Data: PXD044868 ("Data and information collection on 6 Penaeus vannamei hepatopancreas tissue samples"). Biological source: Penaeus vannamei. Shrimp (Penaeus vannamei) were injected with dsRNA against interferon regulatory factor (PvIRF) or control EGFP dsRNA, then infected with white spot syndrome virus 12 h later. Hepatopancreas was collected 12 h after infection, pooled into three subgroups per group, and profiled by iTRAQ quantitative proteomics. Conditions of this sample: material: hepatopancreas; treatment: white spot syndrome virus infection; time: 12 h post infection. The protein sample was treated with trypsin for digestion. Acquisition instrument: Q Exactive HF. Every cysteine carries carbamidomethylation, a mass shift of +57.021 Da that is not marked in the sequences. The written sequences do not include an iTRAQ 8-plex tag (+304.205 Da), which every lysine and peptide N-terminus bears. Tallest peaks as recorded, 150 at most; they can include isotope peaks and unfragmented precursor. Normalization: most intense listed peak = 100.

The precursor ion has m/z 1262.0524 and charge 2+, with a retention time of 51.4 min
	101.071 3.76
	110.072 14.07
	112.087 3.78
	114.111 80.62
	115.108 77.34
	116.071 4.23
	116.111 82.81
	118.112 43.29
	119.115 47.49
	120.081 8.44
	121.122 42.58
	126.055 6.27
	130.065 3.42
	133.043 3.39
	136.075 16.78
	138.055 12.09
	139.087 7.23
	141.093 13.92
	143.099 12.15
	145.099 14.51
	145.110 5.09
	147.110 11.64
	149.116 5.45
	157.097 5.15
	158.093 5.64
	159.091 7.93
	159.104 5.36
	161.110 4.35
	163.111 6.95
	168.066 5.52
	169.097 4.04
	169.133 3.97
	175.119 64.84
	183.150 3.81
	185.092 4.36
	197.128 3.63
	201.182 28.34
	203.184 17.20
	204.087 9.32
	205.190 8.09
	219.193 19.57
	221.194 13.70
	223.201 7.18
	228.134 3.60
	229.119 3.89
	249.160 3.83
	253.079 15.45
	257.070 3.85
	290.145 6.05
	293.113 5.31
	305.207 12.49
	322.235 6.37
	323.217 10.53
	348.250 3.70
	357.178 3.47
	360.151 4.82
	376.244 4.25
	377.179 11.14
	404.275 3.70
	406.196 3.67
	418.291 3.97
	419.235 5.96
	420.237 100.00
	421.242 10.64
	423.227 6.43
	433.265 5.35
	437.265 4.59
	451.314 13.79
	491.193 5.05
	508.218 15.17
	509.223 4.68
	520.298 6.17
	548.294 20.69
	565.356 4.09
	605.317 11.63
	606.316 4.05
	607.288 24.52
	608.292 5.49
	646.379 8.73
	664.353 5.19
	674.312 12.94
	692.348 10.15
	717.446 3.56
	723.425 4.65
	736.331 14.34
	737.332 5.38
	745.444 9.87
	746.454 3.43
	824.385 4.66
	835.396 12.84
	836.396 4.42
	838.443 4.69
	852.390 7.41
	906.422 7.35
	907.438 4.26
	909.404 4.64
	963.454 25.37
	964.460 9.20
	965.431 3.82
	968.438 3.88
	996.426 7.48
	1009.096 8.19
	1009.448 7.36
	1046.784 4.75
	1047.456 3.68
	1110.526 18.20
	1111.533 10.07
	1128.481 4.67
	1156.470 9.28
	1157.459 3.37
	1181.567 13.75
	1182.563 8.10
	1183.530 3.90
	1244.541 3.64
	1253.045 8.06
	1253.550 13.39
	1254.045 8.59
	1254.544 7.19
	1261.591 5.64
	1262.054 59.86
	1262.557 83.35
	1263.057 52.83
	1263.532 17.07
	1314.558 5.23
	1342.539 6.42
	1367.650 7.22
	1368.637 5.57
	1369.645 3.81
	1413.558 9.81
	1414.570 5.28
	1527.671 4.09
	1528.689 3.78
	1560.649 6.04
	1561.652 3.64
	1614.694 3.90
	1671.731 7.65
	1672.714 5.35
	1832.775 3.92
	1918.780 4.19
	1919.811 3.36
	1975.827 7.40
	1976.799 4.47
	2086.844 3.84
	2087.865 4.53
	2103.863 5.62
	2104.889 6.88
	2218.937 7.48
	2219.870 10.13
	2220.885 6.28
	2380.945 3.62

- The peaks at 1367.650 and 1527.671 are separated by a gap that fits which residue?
  Delta = 160.021; match: cysteine (C) with carbamidomethylation (residue mass 160.031).

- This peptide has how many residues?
  The peptide has 20 residues.

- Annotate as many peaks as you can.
  m/z 175.119: y1 +R
m/z 290.145: y2 +D
m/z 377.179: y3 +S
m/z 508.218: y4 +M
m/z 607.288: y5 +V
m/z 736.331: y6 +E
m/z 835.396: y7 +V
m/z 906.422: y8 +A
m/z 963.454: y9 +G
m/z 1110.526: y10 +F
m/z 1181.567: y11 +A
m/z 1367.650: y12 +W
m/z 1527.671: y13 +C
m/z 1614.694: y14 +S
m/z 1671.731: y15 +G
m/z 1918.780: y17 +SC
m/z 1975.827: y18 +G
m/z 2103.863: y19 +Q
m/z 420.237: b1 +D
m/z 548.294: b2 +Q
m/z 605.317: b3 +G
m/z 692.348: b4 +S
m/z 852.390: b5 +C
m/z 909.404: b6 +G
m/z 996.426: b7 +S
m/z 1156.470: b8 +C
m/z 1342.539: b9 +W
m/z 1413.558: b10 +A
m/z 1560.649: b11 +F
m/z 158.093: y1-NH3
m/z 360.151: y3-NH3
m/z 491.193: y4-NH3
m/z 2086.844: y19-NH3
m/z 520.298: a2
m/z 664.353: a4
m/z 824.385: a5
m/z 968.438: a7
m/z 1253.045: parent-H2O^2
m/z 1262.054: parent^2
m/z 228.134: int GAV
m/z 229.119: int VE
m/z 357.178: int GAVE
m/z 101.071: Imm-Q
m/z 112.087: Imm-R-NH3
m/z 133.043: Imm-C(cam)
m/z 159.091: Imm-W
m/z 114.111: tag reporter
m/z 115.108: tag reporter
m/z 116.111: tag reporter
m/z 118.112: tag reporter
m/z 119.115: tag reporter
m/z 121.122: tag reporter
m/z 421.242: b1 M+1
m/z 509.223: y4 M+1
m/z 606.316: b3 M+1
m/z 608.292: y5 M+1
m/z 737.332: y6 M+1
m/z 836.396: y7 M+1
m/z 964.460: y9 M+1
m/z 1111.533: y10 M+1
m/z 1182.563: y11 M+1
m/z 1253.550: parent-H2O^2 M+1
m/z 1254.045: parent-H2O^2 M+2
m/z 1254.544: parent-H2O^2 M+3
m/z 1262.557: parent^2 M+1
m/z 1263.057: parent^2 M+2
m/z 1414.570: b10 M+1
m/z 1561.652: b11 M+1
m/z 2087.865: y19-NH3 M+1

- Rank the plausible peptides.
  DQGSCGSCWAFGAVEVMSDR (99%)

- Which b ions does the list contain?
  b1, b2, b3, b4, b5, b6, b7, b8, b9, b10 and b11.